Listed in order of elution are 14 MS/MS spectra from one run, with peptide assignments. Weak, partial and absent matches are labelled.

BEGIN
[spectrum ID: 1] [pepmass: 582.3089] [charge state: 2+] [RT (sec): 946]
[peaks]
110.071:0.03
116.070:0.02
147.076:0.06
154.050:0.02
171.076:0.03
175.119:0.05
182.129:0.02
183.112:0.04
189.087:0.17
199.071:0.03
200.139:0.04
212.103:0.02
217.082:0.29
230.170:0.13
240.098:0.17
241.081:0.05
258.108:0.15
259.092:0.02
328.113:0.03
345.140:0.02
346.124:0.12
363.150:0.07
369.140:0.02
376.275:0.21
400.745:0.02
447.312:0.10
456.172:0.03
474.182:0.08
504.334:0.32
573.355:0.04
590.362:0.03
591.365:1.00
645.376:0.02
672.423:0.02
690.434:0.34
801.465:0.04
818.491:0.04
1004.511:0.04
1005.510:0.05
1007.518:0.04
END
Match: SEEQVSGAK(tmt), 99%
PTMs: a TMT 6/10/11-plex tag on K9 | Elemental formula: C45[13C]4H83N12[15N]O19
Ion assignments: 591.365 y4 | 690.434 y5 | 504.334 y3 | 217.082 b2 | 376.275 y1 | 189.087 a2 | 240.098 EQ-H2O internal | 258.108 EQ internal | 230.170 cleaved tag | 346.124 b3 | 447.312 y2 | 474.182 b4 | 241.081 EE-H2O internal | 818.491 y6 | 801.465 y6-NH3 | 573.355 y4-H2O | 328.113 b3-H2O | 456.172 b4-H2O | 199.071 b2-H2O | 400.745 y6-H2O^2+ | 672.423 y5-H2O | 259.092 EE internal

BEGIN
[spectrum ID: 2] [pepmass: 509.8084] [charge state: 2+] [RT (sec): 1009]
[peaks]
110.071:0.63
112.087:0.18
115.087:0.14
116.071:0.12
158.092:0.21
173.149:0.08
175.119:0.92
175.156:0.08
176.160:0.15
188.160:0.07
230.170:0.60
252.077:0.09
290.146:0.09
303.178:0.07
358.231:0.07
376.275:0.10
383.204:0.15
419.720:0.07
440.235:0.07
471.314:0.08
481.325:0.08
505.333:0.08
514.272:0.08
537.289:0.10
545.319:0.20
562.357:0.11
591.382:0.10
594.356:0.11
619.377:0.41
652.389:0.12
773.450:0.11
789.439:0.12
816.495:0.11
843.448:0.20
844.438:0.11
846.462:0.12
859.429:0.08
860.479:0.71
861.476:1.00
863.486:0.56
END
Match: K(tmt)FGGPGAR, 45%; (tmt)-KFGGPGAR, 25%
The peaks do not settle the modification site.
Ion assignments (first sequence): 175.119 y1 | 230.170 cleaved tag | 619.377 b4 | 158.092 y1-NH3 | 112.087 imm R-NH3 | 383.204 y4-NH3 | 773.450 b6 | 562.357 b3 | 591.382 a4 | 505.333 b2 | 514.272 y6 | 303.178 y3

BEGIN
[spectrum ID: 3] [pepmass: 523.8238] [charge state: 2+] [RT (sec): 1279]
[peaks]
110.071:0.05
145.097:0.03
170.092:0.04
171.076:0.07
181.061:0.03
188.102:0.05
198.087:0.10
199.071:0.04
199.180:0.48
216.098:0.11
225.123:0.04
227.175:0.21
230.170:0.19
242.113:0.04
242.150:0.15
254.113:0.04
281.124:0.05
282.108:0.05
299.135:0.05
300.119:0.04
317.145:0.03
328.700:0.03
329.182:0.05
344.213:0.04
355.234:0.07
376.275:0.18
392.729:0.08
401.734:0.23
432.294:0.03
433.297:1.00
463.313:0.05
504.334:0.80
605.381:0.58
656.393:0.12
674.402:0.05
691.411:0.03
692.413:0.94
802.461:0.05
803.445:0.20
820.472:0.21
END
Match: ILQSTAGK(tmt), 99%
PTMs: a TMT 6/10/11-plex tag on K8 | Elemental formula: C43[13C]4H84N11[15N]O14 | Source protein: Maleylacetoacetate isomerase (Gstz1, Q9WVL0)
Ion assignments: 433.297 y2 | 692.413 y5 | 504.334 y3 | 605.381 y4 | 199.180 a2 | 401.734 y6-H2O^2+ | 227.175 b2 | 820.472 y6 | 803.445 y6-NH3 | 230.170 cleaved tag | 376.275 y1 | 242.150 LQ internal | 216.098 QS internal | 198.087 QS-H2O internal | 355.234 b3 | 299.135 QST-H2O internal | 674.402 y5-H2O | 802.461 y6-H2O | 329.182 LQS internal | 188.102 QS-CO internal | 317.145 QST internal

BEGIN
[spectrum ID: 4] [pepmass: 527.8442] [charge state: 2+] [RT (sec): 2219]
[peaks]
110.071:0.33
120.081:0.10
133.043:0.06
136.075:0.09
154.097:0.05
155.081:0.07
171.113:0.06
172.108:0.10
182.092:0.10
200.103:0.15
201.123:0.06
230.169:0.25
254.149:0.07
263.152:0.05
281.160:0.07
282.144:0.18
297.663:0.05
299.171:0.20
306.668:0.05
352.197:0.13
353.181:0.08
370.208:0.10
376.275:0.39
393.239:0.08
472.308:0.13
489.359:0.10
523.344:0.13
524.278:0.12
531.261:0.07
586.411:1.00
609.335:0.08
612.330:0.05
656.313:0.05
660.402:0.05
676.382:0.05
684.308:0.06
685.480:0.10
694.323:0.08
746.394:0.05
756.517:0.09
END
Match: QAVAVPLK(tmt), 99%
PTMs: a TMT 6/10/11-plex tag on K8 | Elemental formula: C46[13C]4H88N11[15N]O12 | Source protein: Formimidoyltransferase-cyclodeaminase (Ftcd, Q91XD4)
Ion assignments: 586.411 y3 | 376.275 y1 | 230.169 cleaved tag | 299.171 b3 | 282.144 b3-NH3 | 200.103 b2 | 352.197 b4-H2O | 172.108 a2 | 182.092 b2-H2O | 489.359 y2 | 685.480 y4 | 370.208 b4 | 756.517 y5 | 353.181 b4-NH3 | 281.160 b3-H2O | 171.113 AV internal

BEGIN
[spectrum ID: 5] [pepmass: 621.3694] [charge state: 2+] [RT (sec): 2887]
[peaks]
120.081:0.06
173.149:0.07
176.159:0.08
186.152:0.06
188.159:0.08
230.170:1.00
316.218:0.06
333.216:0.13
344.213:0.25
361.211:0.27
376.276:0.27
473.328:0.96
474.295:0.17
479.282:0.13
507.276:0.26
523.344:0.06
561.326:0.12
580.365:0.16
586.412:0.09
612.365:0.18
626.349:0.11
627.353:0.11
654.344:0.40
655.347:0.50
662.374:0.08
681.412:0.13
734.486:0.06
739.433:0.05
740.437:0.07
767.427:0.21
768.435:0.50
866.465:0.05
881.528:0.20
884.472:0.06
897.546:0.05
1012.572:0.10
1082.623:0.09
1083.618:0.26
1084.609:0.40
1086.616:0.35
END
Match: (tmt)-MLSTGFK(tmt), 99%
PTMs: a TMT 6/10/11-plex tag on the N-terminus and a TMT 6/10/11-plex tag on K7 | Elemental formula: C51[13C]8H98N10[15N]2O14S | Specificity: one end was not made by the enzyme
Ion assignments: 230.170 cleaved tag | 361.211 b1 | 376.276 y1 | 881.528 y6 | 612.365 p-H2O^2+ | 474.295 b2 | 580.365 y3 | 333.216 a1 | 681.412 y4 | 561.326 b3 | 662.374 b4 | 523.344 y2 | 120.081 imm F | 866.465 b6

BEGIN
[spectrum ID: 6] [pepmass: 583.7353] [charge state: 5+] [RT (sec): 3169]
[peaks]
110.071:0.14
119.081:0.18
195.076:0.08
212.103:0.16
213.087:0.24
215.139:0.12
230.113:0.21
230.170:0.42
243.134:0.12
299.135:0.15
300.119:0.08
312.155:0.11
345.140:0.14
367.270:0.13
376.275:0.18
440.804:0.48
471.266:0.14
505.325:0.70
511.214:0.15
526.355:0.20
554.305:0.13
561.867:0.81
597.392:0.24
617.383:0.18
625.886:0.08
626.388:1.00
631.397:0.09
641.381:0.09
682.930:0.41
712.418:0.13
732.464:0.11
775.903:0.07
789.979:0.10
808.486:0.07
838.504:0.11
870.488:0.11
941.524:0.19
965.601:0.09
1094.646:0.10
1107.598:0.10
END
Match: TQDPAK(tmt)APNSPDVLEIEFK(tmt)K(tmt), 99%
PTMs: a TMT 6/10/11-plex tag on K6, a TMT 6/10/11-plex tag on K19 and a TMT 6/10/11-plex tag on K20 | Elemental formula: C123[13C]12H219N28[15N]3O39 | Source protein: Argininosuccinate synthase (Ass1, P16460)
Ion assignments: 626.388 y6^2+ | 561.867 y5^2+ | 505.325 y4^2+ | 440.804 y3^2+ | 230.170 cleaved tag | 682.930 y7^2+ | 213.087 b2-NH3 | 597.392 PAK(tmt)A internal | 230.113 b2 | 526.355 PAK(tmt) internal | 941.524 b7 | 617.383 y6-H2O^2+ | 376.275 y1 | 212.103 b2-H2O | 511.214 PNSPD internal | 299.135 PNS internal | 345.140 b3 | 471.266 b7^2+ | 367.270 y2^2+ | 215.139 LE-CO internal | 243.134 LE internal | 838.504 y10^2+ | 870.488 b6 | 312.155 PDV internal | 732.464 y8^2+ | 789.979 y9^2+ | 641.381 DPAK(tmt) internal | 300.119 SPD internal | 775.903 b13^2+ | 808.486 PAK(tmt)APN internal

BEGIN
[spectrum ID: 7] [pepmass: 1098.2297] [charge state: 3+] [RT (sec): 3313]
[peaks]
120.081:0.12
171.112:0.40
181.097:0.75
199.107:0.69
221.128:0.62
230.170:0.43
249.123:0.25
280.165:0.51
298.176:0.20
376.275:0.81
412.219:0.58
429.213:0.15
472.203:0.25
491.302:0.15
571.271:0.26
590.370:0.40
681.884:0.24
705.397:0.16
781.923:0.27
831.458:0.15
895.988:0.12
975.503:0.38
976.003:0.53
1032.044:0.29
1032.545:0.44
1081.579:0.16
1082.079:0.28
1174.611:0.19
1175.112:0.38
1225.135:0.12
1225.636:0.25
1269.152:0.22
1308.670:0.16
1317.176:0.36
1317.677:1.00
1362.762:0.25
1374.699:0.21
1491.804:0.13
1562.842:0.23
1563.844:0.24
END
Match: TFPTVNPSTGEVIC(cam)QVAEGNK(tmt)EDVDK(tmt), 99%
PTMs: carbamidomethylation on C14, a TMT 6/10/11-plex tag on K21 and a TMT 6/10/11-plex tag on K26 | Elemental formula: C136[13C]8H232N34[15N]2O49S | Source protein: Aldehyde dehydrogenase, mitochondrial (Aldh2, P47738)
Ion assignments: 1317.677 y20^2+ 13C | 376.275 y1 | 181.097 PT-H2O internal | 199.107 PT internal | 221.128 a2 | 412.219 PTVN internal | 976.003 y13^2+ 13C | 280.165 PTV-H2O internal | 1032.545 y14^2+ 13C | 230.170 cleaved tag | 590.370 y3 | 171.112 VA internal | 1175.112 y17^2+ 13C | 975.503 y13^2+ | 1317.176 y20^2+ | 1032.044 y14^2+ | 1082.079 y15^2+ 13C | 781.923 y10^2+ | 571.271 PSTGEV internal | 472.203 PSTGE internal | 1225.636 y18^2+ 13C | 249.123 b2 | 1362.762 y8 | 1563.844 y10 13C | 681.884 y8^2+ | 1562.842 y10 | 298.176 PTV internal | 1174.611 y17^2+ | 1081.579 y15^2+ | 705.397 y4 | 1308.670 y20-NH3^2+ | 491.302 y2 | 831.458 y11^2+ | 429.213 b4-H2O | 1491.804 y9 | 120.081 imm F | 1225.135 y18^2+

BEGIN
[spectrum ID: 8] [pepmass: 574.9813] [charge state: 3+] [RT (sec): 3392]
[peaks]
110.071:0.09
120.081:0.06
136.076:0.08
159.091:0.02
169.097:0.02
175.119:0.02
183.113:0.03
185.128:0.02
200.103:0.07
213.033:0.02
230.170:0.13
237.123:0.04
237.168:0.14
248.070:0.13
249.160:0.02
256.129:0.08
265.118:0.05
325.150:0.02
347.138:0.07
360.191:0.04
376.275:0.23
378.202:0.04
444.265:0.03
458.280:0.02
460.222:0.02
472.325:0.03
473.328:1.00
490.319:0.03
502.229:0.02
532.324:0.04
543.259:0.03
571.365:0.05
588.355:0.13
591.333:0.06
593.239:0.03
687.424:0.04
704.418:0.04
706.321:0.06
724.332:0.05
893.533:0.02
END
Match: SC(cam)VITYLAQVDPK(tmt), 99%
PTMs: carbamidomethylation on C2 and a TMT 6/10/11-plex tag on K13 | Elemental formula: C74[13C]4H128N17[15N]O23S | Source protein: START domain-containing protein 10 (Stard10, Q9JMD3)
Ion assignments: 473.328 y2 | 376.275 y1 | 237.168 y2^2+ | 588.355 y3 | 230.170 cleaved tag | 248.070 b2 | 136.076 imm Y | 347.138 b3 | 200.103 AQ internal | 706.321 b6-H2O | 724.332 b6 | 265.118 TY internal | 237.123 TY-CO internal | 378.202 ITY internal | 687.424 y4 | 360.191 ITY-H2O internal | 543.259 b5-H2O | 460.222 b4 | 185.128 LA internal

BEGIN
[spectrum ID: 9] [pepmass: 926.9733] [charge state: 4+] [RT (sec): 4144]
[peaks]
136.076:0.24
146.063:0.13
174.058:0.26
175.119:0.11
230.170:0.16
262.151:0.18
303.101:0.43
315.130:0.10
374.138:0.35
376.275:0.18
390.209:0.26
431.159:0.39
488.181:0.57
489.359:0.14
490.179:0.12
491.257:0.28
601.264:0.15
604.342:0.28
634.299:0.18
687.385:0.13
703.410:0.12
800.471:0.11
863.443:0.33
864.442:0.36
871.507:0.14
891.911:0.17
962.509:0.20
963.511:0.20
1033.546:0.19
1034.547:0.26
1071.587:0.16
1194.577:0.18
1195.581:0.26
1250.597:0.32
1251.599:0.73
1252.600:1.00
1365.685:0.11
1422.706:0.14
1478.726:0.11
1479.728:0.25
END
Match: (tmt)-QIDTLAAEYPSVTNYLYVTYN(deam)GQEHDIK(tmt), 30%; (tmt)-QIDTLAAEYPSVTN(deam)YLYVTYNGQEHDIK(tmt), 10%
The peaks do not settle the modification site.
Ion assignments (first sequence): 136.076 imm Y | 376.275 y1 | 230.170 cleaved tag | 1071.587 b8 | 871.507 b6 | 489.359 y2 | 687.385 b4 | 800.471 b5

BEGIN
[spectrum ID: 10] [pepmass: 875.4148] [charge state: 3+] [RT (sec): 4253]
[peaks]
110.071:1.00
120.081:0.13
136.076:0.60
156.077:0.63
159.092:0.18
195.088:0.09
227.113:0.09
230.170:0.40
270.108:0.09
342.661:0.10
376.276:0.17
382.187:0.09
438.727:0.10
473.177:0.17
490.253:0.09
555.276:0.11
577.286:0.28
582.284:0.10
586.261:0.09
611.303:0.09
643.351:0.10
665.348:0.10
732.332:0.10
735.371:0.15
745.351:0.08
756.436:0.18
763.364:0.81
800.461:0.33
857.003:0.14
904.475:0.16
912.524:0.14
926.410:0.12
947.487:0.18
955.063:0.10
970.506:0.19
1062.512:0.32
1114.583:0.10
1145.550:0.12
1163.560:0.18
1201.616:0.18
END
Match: (tmt)-EMSWIADTYASTIGHYDINAH, 99%
PTMs: a TMT 6/10/11-plex tag on the N-terminus | Elemental formula: C114[13C]4H171N28[15N]O37S | Source protein: Glutamate dehydrogenase 1, mitochondrial (Glud1, P26443) | Specificity: one end was not made by the enzyme
Ion assignments: 110.071 imm H | 763.364 b4 | 156.077 y1 | 136.076 imm Y | 230.170 cleaved tag | 1062.512 b7 | 577.286 b3 | 1163.560 b8 | 947.487 b6 | 159.092 imm W | 473.177 GHYD internal | 735.371 a4 | 926.410 y8 | 1145.550 b8-H2O | 732.332 y6 | 195.088 GH internal | 490.253 b2 | 227.113 y2 | 745.351 b4-H2O

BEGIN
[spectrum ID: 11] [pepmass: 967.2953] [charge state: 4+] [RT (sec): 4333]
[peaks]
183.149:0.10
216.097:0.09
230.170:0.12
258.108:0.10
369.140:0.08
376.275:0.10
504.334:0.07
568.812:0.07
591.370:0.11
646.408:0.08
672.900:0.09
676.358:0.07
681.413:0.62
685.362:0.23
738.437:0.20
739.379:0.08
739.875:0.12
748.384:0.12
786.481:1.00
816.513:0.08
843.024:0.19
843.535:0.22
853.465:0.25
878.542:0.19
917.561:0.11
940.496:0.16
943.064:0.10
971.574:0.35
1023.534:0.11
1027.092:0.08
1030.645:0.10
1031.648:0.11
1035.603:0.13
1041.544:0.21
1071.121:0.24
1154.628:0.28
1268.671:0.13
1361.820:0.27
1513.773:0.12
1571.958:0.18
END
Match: (tmt)-LTFFN(deam)STLNTSGLVAQGEALPIPGAHRPGLVTK(tmt), 99%
PTMs: a TMT 6/10/11-plex tag on the N-terminus, deamidation on N5 and a TMT 6/10/11-plex tag on K33 | Elemental formula: C170[13C]8H287N43[15N]2O50 | Source protein: Cytosolic 10-formyltetrahydrofolate dehydrogenase (Aldh1l1, Q8R0Y6)
Ion assignments: 786.481 y13^2+ | 681.413 y11^2+ | 971.574 y17^2+ | 1154.628 b8 | 1361.820 y11 | 853.465 b5 | 1071.121 y19^2+ | 1041.544 b7 | 738.437 b4 | 843.024 y14^2+ | 878.542 y15^2+ | 1571.958 y13 | 940.496 b6 | 1268.671 b9 | 1035.603 y18^2+ | 230.170 cleaved tag | 1513.773 b12 | 591.370 b3 | 1023.534 b7-H2O | 376.275 y1 | 258.108 GEA internal | 943.064 y16^2+ | 672.900 y11-NH3^2+ | 216.097 NT internal | 1027.092 y18-NH3^2+

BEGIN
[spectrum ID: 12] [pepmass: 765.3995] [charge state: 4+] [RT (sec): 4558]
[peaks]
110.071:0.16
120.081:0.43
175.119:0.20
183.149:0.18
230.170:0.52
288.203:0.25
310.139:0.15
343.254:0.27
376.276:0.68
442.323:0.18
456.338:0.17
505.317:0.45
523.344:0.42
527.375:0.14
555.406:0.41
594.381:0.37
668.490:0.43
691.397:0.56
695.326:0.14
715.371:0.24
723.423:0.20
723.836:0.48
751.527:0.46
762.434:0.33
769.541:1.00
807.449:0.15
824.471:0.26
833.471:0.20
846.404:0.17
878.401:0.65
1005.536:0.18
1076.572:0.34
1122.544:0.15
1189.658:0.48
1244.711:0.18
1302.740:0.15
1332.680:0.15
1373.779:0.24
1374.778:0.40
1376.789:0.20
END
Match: (tmt)-SSWWTHVEM(ox)GPPDPILGVTEAFK(tmt), 85%
PTMs: a TMT 6/10/11-plex tag on the N-terminus, oxidation on M9 and a TMT 6/10/11-plex tag on K23 | Elemental formula: C136[13C]8H214N30[15N]2O39S | Source protein: Aspartate aminotransferase, mitochondrial (Got2, P05202) | Specificity: one end was not made by the enzyme
Ion assignments: 376.276 y1 | 878.401 b13^2+ | 230.170 cleaved tag | 723.836 b10^2+ | 120.081 imm F | 523.344 y2 | 594.381 y3 | 824.471 y5 | 723.423 y4 | 110.071 imm H | 807.449 y5-NH3 | 310.139 PPD internal | 695.326 b9^2+

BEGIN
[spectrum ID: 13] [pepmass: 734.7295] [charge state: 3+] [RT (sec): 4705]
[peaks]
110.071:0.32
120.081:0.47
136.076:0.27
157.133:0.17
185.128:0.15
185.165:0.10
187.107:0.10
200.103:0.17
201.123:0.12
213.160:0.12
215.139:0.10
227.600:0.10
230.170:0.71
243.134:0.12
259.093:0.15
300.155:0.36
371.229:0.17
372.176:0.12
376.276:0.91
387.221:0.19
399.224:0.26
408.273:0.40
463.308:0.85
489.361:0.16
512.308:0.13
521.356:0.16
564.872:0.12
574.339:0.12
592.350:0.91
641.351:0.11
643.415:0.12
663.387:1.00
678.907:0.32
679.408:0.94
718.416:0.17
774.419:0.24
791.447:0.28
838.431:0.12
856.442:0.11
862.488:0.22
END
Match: LADVLEQSLEELAQAESK(tmt), 99%
PTMs: a TMT 6/10/11-plex tag on K18 | Elemental formula: C92[13C]4H161N22[15N]O35 | Source protein: 2-aminomuconic semialdehyde dehydrogenase (Aldh8a1, Q8BH00)
Ion assignments: 663.387 y4 | 376.276 y1 | 592.350 y3 | 463.308 y2 | 230.170 cleaved tag | 300.155 b3 | 791.447 y5 | 399.224 b4 | 774.419 y5-NH3 | 862.488 y6 | 387.221 y5-H2O^2+ | 157.133 a2 | 200.103 AQ internal | 371.229 a4 | 185.128 b2 | 259.093 EE internal | 512.308 b5 | 372.176 LEE internal | 574.339 y3-H2O | 838.431 b8-H2O | 201.123 SL internal | 243.134 LE internal | 213.160 VL internal | 856.442 b8 | 641.351 b6 | 185.165 VL-CO internal | 215.139 LE-CO internal

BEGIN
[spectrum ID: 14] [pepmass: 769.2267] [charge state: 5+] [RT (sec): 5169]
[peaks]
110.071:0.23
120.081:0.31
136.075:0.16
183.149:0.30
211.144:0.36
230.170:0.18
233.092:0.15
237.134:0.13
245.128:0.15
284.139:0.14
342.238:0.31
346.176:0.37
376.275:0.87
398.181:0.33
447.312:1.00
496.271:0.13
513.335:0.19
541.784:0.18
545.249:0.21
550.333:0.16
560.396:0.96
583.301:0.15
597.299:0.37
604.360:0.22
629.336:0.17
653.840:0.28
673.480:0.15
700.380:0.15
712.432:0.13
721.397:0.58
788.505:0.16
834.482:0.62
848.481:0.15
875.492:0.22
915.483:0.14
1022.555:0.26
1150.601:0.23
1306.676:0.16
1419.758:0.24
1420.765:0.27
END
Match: HVTVIGGGLMGAGIAQVAAATGHTVVLVDQTEDILAK(tmt), 90%
PTMs: a TMT 6/10/11-plex tag on K37 | Elemental formula: C166[13C]4H286N45[15N]O52S | Source protein: Hydroxyacyl-coenzyme A dehydrogenase, mitochondrial (Hadh, Q61425)
Ion assignments: 447.312 y2 | 560.396 y3 | 376.275 y1 | 834.482 b9 | 721.397 b8 | 110.071 imm H | 1150.601 b13 | 230.170 cleaved tag | 788.505 y5 | 550.333 b5 | 673.480 y4 | 237.134 b2

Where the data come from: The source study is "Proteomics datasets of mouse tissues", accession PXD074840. Material from Mus musculus was analysed. Experimental condition: strain: C57BL/6N; sex: male and female mixed in TMT set. Cleaved with trypsin. Acquisition details: instrument Orbitrap Exploris 240, fragmentation HCD.